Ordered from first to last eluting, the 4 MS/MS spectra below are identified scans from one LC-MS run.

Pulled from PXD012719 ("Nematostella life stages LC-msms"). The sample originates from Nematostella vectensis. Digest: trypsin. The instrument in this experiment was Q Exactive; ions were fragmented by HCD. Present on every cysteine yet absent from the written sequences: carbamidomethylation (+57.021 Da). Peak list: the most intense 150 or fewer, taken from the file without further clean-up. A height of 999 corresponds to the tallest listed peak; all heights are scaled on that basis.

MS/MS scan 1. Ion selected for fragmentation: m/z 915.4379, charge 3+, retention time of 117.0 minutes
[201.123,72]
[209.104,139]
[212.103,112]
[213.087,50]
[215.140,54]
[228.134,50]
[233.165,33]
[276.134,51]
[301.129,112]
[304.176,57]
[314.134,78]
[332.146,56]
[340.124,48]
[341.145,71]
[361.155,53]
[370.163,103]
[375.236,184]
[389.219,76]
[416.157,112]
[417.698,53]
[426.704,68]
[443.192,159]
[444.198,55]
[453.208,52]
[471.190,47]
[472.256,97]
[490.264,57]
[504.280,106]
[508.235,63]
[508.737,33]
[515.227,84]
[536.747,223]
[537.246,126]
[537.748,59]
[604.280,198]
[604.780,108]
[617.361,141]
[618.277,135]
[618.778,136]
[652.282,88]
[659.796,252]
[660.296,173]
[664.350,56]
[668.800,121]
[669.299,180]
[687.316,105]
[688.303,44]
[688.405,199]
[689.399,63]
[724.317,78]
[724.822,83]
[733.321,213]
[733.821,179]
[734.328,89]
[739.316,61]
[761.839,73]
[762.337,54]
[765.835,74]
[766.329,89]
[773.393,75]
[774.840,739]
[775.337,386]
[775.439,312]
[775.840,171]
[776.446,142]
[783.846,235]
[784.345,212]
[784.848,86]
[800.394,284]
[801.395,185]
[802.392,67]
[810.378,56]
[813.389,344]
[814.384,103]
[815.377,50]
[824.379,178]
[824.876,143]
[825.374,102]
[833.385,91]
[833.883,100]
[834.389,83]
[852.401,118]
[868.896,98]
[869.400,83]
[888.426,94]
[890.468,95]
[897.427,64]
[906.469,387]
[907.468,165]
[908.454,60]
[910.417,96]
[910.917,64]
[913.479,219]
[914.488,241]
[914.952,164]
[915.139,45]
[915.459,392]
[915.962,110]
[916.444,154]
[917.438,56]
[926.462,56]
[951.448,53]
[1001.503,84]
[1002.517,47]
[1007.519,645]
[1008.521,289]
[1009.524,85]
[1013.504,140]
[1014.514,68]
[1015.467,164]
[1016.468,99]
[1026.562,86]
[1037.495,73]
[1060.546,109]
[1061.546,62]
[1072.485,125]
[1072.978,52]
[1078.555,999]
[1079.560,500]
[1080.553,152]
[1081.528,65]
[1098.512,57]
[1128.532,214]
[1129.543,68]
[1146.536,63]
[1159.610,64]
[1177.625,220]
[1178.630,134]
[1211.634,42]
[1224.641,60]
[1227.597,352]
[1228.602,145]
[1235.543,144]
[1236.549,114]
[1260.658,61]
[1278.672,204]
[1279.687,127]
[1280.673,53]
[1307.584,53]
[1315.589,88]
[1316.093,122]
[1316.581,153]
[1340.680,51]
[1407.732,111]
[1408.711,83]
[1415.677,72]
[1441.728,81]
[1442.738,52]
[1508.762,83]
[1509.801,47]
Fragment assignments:
201.12	internal-SL
301.13	b(2)
314.13	internal-TET-18
332.15	internal-TET
361.16	b(6)-18^2
370.16	b(6)^2
375.24	y(3)
416.16	b(3)
417.70	b(7)-18^2
426.70	b(7)^2
504.28	y(4)
508.24	b(8)^2
508.74	b(8)^2 iso1
515.23	b(4)
536.75	b(9)^2
537.25	b(9)^2 iso1
537.75	b(9)^2 iso2
617.36	y(5)
618.28	b(10)^2
618.78	b(10)^2 iso1
652.28	b(5)
659.80	b(11)-18^2
660.30	b(11)-18^2 iso1
668.80	b(11)^2
669.30	b(11)^2 iso1
688.41	y(6)
724.32	b(12)-18^2
724.82	b(12)-18^2 iso1
733.32	b(12)^2
733.82	b(12)^2 iso1
734.33	b(12)^2 iso2
739.32	b(6)
774.84	b(13)-18^2
775.34	b(13)-18^2 iso1
775.44	y(7)
775.84	b(13)-18^2 iso2
776.45	y(7) iso1
783.85	b(13)^2
784.35	b(13)^2 iso1
784.85	b(13)^2 iso2
824.38	b(14)-18^2
824.88	b(14)-18^2 iso1
825.37	b(14)-18^2 iso2
833.39	b(14)^2
833.88	b(14)^2 iso1
834.39	b(14)^2 iso2
852.40	b(7)
868.90	b(15)^2
869.40	b(15)^2 iso1
906.47	y(8)
907.47	y(8) iso1
910.42	b(16)-18^2
910.92	b(16)-18^2 iso1
1007.52	y(9)
1008.52	y(9) iso1
1009.52	y(9) iso2
1015.47	b(8)
1016.47	b(8) iso1
1060.55	y(10)-18
1061.55	y(10)-18 iso1
1072.49	b(9)
1078.56	y(10)
1079.56	y(10) iso1
1159.61	y(11)-18
1177.63	y(11)
1178.63	y(11) iso1
1235.54	b(10)
1236.55	b(10) iso1
1260.66	y(12)-18
1278.67	y(12)
1508.76	y(14)
Leading candidate: HYDVHSLYGYTETVATMSALESIR picked at isotope +1
How sure: firm
Calculated monoisotopic mass: 2742.2959 Da

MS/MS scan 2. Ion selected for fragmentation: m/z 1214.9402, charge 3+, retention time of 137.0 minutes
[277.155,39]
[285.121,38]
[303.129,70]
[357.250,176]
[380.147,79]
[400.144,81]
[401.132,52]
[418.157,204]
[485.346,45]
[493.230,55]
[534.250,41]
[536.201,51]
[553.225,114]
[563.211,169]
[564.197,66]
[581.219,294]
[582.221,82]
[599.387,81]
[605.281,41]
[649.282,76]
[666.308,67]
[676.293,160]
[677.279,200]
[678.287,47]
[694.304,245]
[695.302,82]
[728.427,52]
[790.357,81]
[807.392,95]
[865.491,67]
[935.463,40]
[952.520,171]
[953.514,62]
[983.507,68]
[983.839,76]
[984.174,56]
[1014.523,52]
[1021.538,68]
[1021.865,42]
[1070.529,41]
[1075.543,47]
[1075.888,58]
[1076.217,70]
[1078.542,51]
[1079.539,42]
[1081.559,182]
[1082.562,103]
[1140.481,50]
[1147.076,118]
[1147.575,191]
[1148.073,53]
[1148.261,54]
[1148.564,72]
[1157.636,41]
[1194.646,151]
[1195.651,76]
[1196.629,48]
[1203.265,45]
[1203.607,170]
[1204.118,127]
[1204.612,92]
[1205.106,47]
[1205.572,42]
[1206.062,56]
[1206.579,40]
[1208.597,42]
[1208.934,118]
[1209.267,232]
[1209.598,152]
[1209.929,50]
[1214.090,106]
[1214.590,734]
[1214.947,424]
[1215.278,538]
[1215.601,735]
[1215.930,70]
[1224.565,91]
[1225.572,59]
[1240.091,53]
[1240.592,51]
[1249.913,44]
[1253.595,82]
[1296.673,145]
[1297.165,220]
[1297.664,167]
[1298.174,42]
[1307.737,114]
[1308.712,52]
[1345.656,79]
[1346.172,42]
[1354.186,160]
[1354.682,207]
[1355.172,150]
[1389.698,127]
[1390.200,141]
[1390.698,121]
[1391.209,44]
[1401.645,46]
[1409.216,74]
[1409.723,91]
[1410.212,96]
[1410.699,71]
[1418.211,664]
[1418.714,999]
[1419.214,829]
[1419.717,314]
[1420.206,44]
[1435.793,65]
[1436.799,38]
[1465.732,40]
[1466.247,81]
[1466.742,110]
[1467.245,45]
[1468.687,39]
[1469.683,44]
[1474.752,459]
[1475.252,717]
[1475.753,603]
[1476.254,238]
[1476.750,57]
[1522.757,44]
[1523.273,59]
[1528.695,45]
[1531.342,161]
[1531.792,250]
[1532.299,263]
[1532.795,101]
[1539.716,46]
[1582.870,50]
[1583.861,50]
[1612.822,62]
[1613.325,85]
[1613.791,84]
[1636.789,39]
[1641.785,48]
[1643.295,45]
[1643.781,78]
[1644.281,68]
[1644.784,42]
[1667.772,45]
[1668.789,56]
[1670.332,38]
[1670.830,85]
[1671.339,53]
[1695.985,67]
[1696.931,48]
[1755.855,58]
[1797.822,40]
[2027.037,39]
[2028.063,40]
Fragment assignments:
277.16	internal-YI
285.12	b(3)-18
303.13	b(3)
357.25	y(3)
380.15	internal-TDY
400.14	b(4)-18
401.13	b(4)-17
418.16	b(4)
485.35	y(4)
493.23	internal-TDYI
553.23	a(5)
563.21	b(5)-18
564.20	b(5)-17
581.22	b(5)
582.22	b(5) iso1
599.39	y(5)
666.31	a(6)
676.29	b(6)-18
677.28	b(6)-17
678.29	b(6)-17 iso1
694.30	b(6)
695.30	b(6) iso1
728.43	y(6)
790.36	b(7)-17
807.39	b(7)
865.49	y(7)
952.52	y(8)
1078.54	y(18)^2
1081.56	y(9)
1082.56	y(9) iso1
1147.08	y(19)^2
1147.58	y(30)^3
1194.65	y(10)
1195.65	y(10) iso1
1203.61	y(20)^2
1204.12	y(20)^2 iso1
1204.61	y(20)^2 iso2
1205.11	y(20)^2 iso3
1208.60	precursor-18^3
1208.93	precursor-17^3
1209.27	precursor-17^3 iso1
1209.60	precursor-17^3 iso2
1209.93	precursor-17^3 iso3
1224.57	b(22)^2
1296.67	y(22)^2
1297.17	y(22)^2 iso1
1297.66	y(22)^2 iso2
1298.17	y(22)^2 iso3
1307.74	y(11)
1345.66	b(24)^2
1354.19	y(23)^2
1354.68	y(23)^2 iso1
1355.17	y(23)^2 iso2
1389.70	y(24)^2
1390.20	y(24)^2 iso1
1390.70	y(24)^2 iso2
1391.21	y(24)^2 iso3
1409.22	y(25)-18^2
1409.72	y(25)-18^2 iso1
1418.21	y(25)^2
1418.71	y(25)^2 iso1
1419.21	y(25)^2 iso2
1419.72	y(25)^2 iso3
1435.79	y(12)
1436.80	y(12) iso1
1465.73	y(26)-18^2
1466.25	y(26)-17^2
1466.74	y(26)-17^2 iso1
1467.25	y(26)-17^2 iso2
1468.69	b(14)-18
1469.68	b(14)-17
1474.75	y(26)^2
1475.25	y(26)^2 iso1
1475.75	y(26)^2 iso2
1476.25	y(26)^2 iso3
1522.76	y(27)-17^2
1582.87	y(13)
1583.86	y(13) iso1
1612.82	y(28)^2
1613.33	y(28)^2 iso1
1643.30	b(29)^2
1670.33	y(29)^2
1670.83	y(29)^2 iso1
1671.34	y(29)^2 iso2
2027.04	y(17)
Leading candidate: SNTDYIIGADSVLHESEDLFQLIESHENKPLK picked at isotope +1
How sure: firm
Calculated monoisotopic mass: 3640.7897 Da

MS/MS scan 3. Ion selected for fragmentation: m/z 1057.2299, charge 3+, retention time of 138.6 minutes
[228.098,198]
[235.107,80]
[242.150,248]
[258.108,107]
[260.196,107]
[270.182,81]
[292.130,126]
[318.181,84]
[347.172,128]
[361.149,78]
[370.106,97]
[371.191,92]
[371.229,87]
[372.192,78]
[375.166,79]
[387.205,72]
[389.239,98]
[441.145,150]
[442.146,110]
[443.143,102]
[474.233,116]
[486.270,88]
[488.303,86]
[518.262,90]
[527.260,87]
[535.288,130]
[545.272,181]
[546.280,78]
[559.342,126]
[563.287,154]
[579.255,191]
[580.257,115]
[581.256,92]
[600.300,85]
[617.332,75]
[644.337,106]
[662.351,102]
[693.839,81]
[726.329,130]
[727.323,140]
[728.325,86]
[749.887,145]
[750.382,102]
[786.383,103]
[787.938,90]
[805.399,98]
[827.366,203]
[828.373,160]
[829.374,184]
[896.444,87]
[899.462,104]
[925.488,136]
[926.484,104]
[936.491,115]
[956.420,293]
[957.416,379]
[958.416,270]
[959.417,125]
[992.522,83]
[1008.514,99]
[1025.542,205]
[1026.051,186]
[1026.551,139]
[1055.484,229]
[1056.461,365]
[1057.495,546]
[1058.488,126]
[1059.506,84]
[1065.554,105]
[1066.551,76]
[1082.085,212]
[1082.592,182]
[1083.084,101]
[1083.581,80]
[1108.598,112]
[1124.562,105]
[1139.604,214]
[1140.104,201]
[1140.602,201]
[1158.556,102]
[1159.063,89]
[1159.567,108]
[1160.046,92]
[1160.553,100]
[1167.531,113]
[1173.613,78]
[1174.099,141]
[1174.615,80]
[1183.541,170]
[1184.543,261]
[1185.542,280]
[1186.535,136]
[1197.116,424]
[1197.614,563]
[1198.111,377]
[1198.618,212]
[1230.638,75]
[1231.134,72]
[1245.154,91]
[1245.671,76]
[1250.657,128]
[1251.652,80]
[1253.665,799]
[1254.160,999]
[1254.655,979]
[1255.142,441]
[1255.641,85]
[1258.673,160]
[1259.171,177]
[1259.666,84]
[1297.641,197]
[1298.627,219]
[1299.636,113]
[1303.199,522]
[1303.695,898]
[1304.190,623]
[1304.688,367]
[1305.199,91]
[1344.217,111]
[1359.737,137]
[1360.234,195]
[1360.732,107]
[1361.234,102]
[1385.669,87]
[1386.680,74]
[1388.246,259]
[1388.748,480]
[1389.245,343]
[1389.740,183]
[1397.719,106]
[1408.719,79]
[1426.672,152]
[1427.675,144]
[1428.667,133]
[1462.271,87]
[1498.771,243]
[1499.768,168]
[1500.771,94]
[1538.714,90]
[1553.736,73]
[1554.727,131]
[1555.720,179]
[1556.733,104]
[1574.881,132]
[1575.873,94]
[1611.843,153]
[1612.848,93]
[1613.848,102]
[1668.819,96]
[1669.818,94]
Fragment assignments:
228.10	b(3)-18
260.20	y(2)
270.18	internal-GLV
292.13	internal-SFG
318.18	internal-FGL
371.23	y(3)-18
375.17	b(4)-18
389.24	y(3)
488.30	y(4)
535.29	a(6)
545.27	b(6)-18
546.28	b(6)-18 iso1
559.34	y(5)
563.29	b(6)
617.33	y(11)-17^2
644.34	b(7)-18
662.35	b(7)
749.89	y(13)^2
750.38	y(13)^2 iso1
925.49	y(16)^2
936.49	y(8)
1025.54	y(18)^2
1026.05	y(18)^2 iso1
1026.55	y(18)^2 iso2
1065.55	y(9)
1066.55	y(9) iso1
1082.09	y(19)^2
1082.59	y(19)^2 iso1
1083.08	y(19)^2 iso2
1083.58	y(19)^2 iso3
1139.60	y(20)^2
1140.10	y(20)^2 iso1
1140.60	y(20)^2 iso2
1197.12	y(21)^2
1197.61	y(21)^2 iso1
1198.11	y(21)^2 iso2
1198.62	y(21)^2 iso3
1245.15	y(22)-17^2
1250.66	y(11)
1251.65	y(11) iso1
1253.67	y(22)^2
1254.16	y(22)^2 iso1
1254.66	y(22)^2 iso2
1303.20	y(23)^2
1303.70	y(23)^2 iso1
1304.19	y(23)^2 iso2
1304.69	y(23)^2 iso3
1359.74	y(24)^2
1360.23	y(24)^2 iso1
1360.73	y(24)^2 iso2
1361.23	y(24)^2 iso3
1388.25	y(25)^2
1388.75	y(25)^2 iso1
1389.25	y(25)^2 iso2
1389.74	y(25)^2 iso3
1397.72	y(12)
1498.77	y(13)
1499.77	y(13) iso1
1500.77	y(13) iso2
1611.84	y(14)
1612.85	y(14) iso1
1613.85	y(14) iso2
Leading candidate: ASSFGLVLDDISLTHLTFGKEFTEAVELK picked at isotope +2
How sure: firm
Calculated monoisotopic mass: 3166.6438 Da

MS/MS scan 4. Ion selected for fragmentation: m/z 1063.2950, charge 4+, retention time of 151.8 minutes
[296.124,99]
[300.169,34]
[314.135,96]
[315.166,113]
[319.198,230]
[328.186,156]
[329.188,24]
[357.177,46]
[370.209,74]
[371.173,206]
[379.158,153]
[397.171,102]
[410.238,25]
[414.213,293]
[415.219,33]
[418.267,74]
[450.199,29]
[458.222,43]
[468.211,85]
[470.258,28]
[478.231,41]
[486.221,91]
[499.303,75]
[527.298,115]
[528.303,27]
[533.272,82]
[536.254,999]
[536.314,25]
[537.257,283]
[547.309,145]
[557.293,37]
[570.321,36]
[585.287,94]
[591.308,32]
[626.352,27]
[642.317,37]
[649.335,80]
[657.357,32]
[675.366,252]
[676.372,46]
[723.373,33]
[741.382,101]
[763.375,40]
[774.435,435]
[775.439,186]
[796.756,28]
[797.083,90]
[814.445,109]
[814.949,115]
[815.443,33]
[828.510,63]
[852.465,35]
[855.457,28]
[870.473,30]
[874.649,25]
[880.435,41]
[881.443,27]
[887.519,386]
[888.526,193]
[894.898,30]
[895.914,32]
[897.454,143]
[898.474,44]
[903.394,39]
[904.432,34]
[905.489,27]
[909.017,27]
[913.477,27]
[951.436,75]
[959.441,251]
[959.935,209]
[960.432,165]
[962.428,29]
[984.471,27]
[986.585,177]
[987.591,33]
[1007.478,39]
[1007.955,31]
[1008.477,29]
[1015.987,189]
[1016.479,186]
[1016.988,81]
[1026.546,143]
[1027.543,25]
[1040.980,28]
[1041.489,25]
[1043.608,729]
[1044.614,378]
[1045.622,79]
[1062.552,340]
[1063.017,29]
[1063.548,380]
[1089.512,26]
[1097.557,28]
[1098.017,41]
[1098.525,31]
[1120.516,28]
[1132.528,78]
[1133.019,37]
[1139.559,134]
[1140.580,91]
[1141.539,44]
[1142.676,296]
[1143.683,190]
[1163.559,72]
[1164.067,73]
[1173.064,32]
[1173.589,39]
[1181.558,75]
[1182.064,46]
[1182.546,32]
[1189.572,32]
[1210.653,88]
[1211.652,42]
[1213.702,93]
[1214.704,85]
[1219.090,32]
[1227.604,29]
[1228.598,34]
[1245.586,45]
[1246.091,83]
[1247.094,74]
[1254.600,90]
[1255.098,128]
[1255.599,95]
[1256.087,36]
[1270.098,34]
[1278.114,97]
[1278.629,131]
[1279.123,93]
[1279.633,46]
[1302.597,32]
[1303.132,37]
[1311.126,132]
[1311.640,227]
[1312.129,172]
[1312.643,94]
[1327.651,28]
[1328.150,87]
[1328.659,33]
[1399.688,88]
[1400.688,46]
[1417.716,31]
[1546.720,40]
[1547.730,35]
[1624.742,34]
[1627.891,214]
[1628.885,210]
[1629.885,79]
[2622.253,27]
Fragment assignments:
296.12	internal-PES-18
314.14	internal-PES
315.17	internal-SVQ
319.20	y(3)
328.19	b(3)
329.19	b(3) iso1
357.18	internal-VQE
370.21	internal-QQL
418.27	y(4)
458.22	internal-QEVT
470.26	internal-LVQE
478.23	internal-YSVQ
486.22	internal-PESTA
533.27	internal-QQLY
547.31	y(5)
585.29	internal-PESTAV
626.35	b(6)
657.36	y(6)-18
675.37	y(6)
676.37	y(6) iso1
723.37	b(7)-17
774.44	y(7)
775.44	y(7) iso1
814.45	y(16)^2
814.95	y(16)^2 iso1
887.52	y(8)
888.53	y(8) iso1
959.44	b(16)^2
959.94	b(16)^2 iso1
960.43	b(16)^2 iso2
986.59	y(9)
987.59	y(9) iso1
1007.48	b(17)-17^2
1015.99	b(17)^2
1043.61	y(10)
1044.61	y(10) iso1
1045.62	y(10) iso2
1132.53	b(19)-17^2
1139.56	b(10)
1142.68	y(11)
1143.68	y(11) iso1
1181.56	b(20)-18^2
1182.06	b(20)-18^2 iso1
1213.70	y(12)
1214.70	y(12) iso1
1245.59	b(21)-18^2
1246.09	b(21)-17^2
1254.60	b(21)^2
1255.10	b(21)^2 iso1
1255.60	b(21)^2 iso2
1311.13	b(22)^2
1546.72	b(13)
1547.73	b(13) iso1
1627.89	y(16)
1628.89	y(16) iso1
1629.89	y(16) iso2
Leading candidate: IDVINANDHFPYFDQQLYSVQIPESTAVGVLVQEVTAK picked at isotope +2
How sure: firm
Calculated monoisotopic mass: 4247.1427 Da